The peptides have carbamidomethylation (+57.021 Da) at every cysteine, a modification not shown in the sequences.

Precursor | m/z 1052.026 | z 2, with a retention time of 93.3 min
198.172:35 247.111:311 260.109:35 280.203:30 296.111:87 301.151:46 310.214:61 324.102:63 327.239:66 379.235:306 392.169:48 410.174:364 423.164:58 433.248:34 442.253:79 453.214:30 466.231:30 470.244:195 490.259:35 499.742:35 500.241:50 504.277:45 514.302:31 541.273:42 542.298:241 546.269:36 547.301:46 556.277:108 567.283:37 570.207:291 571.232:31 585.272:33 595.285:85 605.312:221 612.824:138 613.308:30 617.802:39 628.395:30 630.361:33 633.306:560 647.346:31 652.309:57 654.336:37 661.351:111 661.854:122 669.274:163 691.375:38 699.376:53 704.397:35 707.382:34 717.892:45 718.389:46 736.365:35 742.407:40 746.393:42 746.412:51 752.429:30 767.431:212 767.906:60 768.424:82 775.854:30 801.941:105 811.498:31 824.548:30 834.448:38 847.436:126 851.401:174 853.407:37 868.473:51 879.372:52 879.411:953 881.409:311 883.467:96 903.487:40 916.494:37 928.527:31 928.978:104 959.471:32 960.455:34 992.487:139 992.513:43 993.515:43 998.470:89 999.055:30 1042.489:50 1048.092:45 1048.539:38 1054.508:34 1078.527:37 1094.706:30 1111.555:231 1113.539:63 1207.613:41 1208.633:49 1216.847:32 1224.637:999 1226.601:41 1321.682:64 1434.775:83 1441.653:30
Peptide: NELTHGAQFLIPIVCYPM
Posterior probability: 0.99
Other possibilities: none found
Elemental formula: C96H147N23O26S2; Monoisotopic mass: 2102.0329 Da; Matched intensity: 61%; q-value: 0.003; Source protein: Ubiquinol cytochrome c reductase (B3G4T7); Residues: 40-57; Observed mass: 2102.037 Da
Identified fragments: [(247.11, "y2"), (260.11, "internal VC"), (310.21, "internal PIV"), (324.10, "internal CY"), (410.17, "y3"), (470.24, "internal PIVC"), (499.74, "b9^2"), (556.28, "b10^2"), (570.21, "y4"), (595.29, "b5"), (612.82, "b11^2"), (633.31, "internal PIVCY"), (652.31, "b6"), (661.35, "b12^2"), (661.85, "b12^2 13C"), (669.27, "y5"), (717.89, "b13^2"), (718.39, "b13^2 13C"), (767.43, "b14^2"), (847.44, "b15^2"), (851.40, "b8"), (879.41, "y7"), (928.98, "b16^2"), (992.49, "y8"), (998.47, "b9"), (1111.56, "b10"), (1207.61, "b11-NH3"), (1224.64, "b11"), (1321.68, "b12"), (1434.78, "b13")]

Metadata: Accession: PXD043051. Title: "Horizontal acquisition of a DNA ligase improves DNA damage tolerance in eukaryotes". The material is from Adineta vaga. Conditions of this sample: material: whole animal soluble protein extract. The sample was digested using trypsin. Acquired on timsTOF Pro.